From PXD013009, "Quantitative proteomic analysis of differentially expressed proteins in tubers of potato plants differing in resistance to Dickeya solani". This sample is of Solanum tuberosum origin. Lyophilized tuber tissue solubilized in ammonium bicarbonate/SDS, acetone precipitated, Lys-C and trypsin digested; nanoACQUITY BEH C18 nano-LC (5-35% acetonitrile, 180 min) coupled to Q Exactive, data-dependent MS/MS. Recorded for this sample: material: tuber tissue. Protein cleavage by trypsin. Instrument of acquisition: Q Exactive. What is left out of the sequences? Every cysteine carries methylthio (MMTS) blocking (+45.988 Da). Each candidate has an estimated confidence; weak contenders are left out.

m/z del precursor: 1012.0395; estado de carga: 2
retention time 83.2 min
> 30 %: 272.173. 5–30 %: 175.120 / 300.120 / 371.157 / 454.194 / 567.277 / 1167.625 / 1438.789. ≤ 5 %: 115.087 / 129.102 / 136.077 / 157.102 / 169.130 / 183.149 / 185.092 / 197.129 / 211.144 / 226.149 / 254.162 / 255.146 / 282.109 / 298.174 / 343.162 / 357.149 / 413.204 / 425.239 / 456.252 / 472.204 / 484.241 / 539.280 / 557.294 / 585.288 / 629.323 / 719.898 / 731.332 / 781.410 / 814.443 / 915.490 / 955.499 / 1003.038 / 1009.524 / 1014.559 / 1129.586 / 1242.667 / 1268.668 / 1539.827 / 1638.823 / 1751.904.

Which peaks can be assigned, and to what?
272.173 -> y2; 1438.789 -> y13; 175.120 -> y1; 300.120 -> internal PSD; 371.157 -> internal PSDA; 567.277 -> b6-H2O; 1751.904 -> b17; 472.204 -> internal PSDAT; 585.288 -> b6; 557.294 -> a6; 484.241 -> b5; 183.149 -> a2; 413.204 -> b4; 255.146 -> y2-NH3; 1129.586 -> y10; 1014.559 -> y9; 211.144 -> b2; 915.490 -> y8; 1242.667 -> y11; 425.239 -> internal PVLD; 254.162 -> y2-H2O; 282.109 -> internal PSD-H2O; 814.443 -> y7; 1539.827 -> y14; 185.092 -> internal PS; 781.410 -> b8; 298.174 -> b3; 719.898 -> y13^2; 955.499 -> y18^2; 197.129 -> internal PV; 1003.038 -> prec-H2O^2; 629.323 -> y5; 1009.524 -> b10

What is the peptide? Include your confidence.
  LPSDATPVLDVTGKELDPR	99%

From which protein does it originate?
Serine protease inhibitor 5 (Q41484), residues 29 to 47 (not unique: other genes encoding it, 8).

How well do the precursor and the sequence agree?
Theoretical m/z = 1012.0389, thus error = +0.5 ppm.

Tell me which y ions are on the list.
y1, y2, y5, y7, y8, y9, y10, y11, y13, y14 and y18.

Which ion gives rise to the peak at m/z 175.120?
What appears at m/z 175.120 is y1, namely the last residue (R), charge 1+.